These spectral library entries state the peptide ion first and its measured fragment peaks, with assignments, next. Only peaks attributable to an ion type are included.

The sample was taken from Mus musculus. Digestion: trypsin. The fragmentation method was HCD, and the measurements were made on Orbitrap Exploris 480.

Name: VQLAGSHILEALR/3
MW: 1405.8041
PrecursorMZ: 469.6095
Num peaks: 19
110.072 27 imm H
157.134 14 int LA-CO
175.119 18 y1+
185.129 16 int LA
200.140 12 a2+
211.108 28 b2-NH3+
228.135 79 b2+
242.149 13 int QL
359.240 22 y3+
426.261 43 y7++
488.285 15 y4+
498.286 40 y9++
533.804 77 y10++
590.349 100 y11++
601.366 86 y5+
645.375 24 y12-H2O++
645.863 51 y12-NH3++
714.457 49 y6+
851.510 20 y7+
Posterior probability: 0.99